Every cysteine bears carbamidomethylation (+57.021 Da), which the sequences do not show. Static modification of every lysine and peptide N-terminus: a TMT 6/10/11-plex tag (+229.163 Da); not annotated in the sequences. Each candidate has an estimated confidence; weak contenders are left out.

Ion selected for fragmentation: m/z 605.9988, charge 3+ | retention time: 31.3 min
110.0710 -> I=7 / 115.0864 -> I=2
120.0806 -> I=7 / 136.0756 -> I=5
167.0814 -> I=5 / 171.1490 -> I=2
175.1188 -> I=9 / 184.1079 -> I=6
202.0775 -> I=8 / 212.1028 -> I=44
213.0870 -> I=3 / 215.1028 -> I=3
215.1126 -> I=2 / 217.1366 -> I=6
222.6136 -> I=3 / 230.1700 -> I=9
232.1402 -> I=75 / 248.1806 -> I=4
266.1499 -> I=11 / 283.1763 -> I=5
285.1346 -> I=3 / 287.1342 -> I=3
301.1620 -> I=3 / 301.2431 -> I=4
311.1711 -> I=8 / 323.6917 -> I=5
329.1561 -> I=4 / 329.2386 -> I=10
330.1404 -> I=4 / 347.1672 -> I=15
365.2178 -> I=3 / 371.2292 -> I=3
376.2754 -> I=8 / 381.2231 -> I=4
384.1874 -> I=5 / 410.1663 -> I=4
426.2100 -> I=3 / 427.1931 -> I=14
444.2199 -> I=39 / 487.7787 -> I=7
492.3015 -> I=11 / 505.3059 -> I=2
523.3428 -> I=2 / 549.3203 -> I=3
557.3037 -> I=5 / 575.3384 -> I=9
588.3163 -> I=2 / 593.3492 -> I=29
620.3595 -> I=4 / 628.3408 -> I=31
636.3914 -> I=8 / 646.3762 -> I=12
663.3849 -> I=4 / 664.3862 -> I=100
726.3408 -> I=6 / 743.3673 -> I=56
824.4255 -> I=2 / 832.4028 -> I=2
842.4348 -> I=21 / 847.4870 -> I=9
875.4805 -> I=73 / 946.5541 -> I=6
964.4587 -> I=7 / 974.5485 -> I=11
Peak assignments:
- 136.0756: imm Y
- 175.1188: y1+
- 184.1079: int. PN-CO
- 212.1028: int. PN
- 213.0870: int. PN[Deamidated]
- 215.1028: int. VN[Deamidated]
- 215.1126: y2-NH3+
- 222.6136: y4++
- 230.1700: cleaved tag
- 232.1402: y2+
- 301.2431: a1+
- 311.1711: int. PNV
- 329.1561: y3-H2O+
- 329.2386: b1+
- 330.1404: y3-NH3+
- 347.1672: y3+
- 384.1874: int. TAPN
- 426.2100: y4-H2O+
- 427.1931: y4-NH3+
- 444.2199: y4+
- 492.3015: b2+
- 557.3037: y5+
- 575.3384: b3-H2O+
- 593.3492: b3+
- 628.3408: y6+
- 636.3914: a4+
- 646.3762: b4-H2O+
- 664.3862: b4+
- 726.3408: y7-NH3+
- 743.3673: y7+
- 842.4348: y8+
- 847.4870: a6+
- 875.4805: b6+
- 946.5541: a7+
- 974.5485: b7+
Candidates, best first:
* VYTAPNVVN[Deamidated]AIPN[Deamidated]GR [0.99]
Molecular formula: C78[13C]4H131N20[15N]O25
Monoisotopic mass: 1814.9730 Da
Error: +0.9 ppm
Source protein: Multifunctional fusion protein (secD, A0A411DM27)
Protein positions: 400-414
Precursor neutral mass: 1814.975 Da
Residues the ladder does not order: P5-N6

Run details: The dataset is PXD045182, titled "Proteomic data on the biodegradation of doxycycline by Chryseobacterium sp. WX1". The sample was prepared from Chryseobacterium sp. P567. Experimental condition: strain: WX1; material: cells; time: 24 h; medium: doxycycline degradation medium. The protease used was trypsin. Acquisition details: instrument Orbitrap Exploris 480, fragmentation HCD.